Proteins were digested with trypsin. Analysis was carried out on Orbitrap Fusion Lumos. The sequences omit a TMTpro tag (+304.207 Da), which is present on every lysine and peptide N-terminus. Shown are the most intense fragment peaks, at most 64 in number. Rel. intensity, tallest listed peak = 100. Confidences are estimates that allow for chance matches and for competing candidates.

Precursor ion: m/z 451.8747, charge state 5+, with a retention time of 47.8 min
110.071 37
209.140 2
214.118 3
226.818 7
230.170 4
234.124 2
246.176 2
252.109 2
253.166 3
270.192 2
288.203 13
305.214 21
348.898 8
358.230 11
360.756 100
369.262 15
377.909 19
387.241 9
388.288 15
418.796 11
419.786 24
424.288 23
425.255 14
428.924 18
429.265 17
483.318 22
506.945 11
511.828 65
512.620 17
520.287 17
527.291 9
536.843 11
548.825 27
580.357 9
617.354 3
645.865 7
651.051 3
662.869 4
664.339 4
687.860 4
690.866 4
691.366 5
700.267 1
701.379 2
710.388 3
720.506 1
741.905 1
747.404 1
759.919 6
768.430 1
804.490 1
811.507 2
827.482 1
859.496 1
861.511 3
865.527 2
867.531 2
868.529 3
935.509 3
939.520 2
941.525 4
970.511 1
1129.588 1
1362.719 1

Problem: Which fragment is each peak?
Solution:
720.506,y3+
360.756,y3++
548.825,y6++
617.354,y7++
645.865,y8++
710.388,y9++
759.919,y10++
506.945,y10+++
369.262,b1++
418.796,b2++
483.318,b3++
511.828,b4++
580.357,b5++
387.241,b5+++
425.255,b6+++
768.430,b8++
512.620,b8+++
701.379,y9-H2O++
252.109,int(HN)
270.192,int(IR)
110.071,imm H
305.214,tag ion

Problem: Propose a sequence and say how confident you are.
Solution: KVEGHNFDIRK
Probability correct: 0.99